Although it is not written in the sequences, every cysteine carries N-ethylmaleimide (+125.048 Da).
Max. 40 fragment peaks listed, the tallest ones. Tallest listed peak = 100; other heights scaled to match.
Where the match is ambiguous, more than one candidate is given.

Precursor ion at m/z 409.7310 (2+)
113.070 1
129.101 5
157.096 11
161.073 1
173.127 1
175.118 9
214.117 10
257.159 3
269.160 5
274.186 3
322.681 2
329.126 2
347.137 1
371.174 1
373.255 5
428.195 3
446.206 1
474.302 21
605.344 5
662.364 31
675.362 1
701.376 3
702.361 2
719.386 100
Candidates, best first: {"VGGMTVVR": "confident"}
Mods: none; Calculated mass: 817.4480 Da; Precursor error: -0.7 ppm; Share of listed intensity explained: 95%; Bonds covered: 7 of 7; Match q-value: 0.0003; Stretches of unproven order: none
Fragment matches: 129.101 a2; 157.096 b2; 175.118 y1; 214.117 b3; 257.159 y2-17; 274.186 y2; 322.681 y6-18^2; 347.137 int. GGMT; 373.255 y3; 428.195 b5-18; 446.206 b5; 474.302 y4; 605.344 y5; 662.364 y6; 701.376 y7-18; 702.361 y7-17; 719.386 y7

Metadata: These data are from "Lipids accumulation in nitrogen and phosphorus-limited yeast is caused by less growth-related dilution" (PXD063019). The study covers Yarrowia lipolytica and Rhodotorula toruloides. Sample conditions: strain: IFO0880; material: cells; method: label-free data-dependent acquisition, Orbitrap Fusion Lumos. Peptides were generated by digestion with trypsin. For these spectra the fragmentation method was HCD.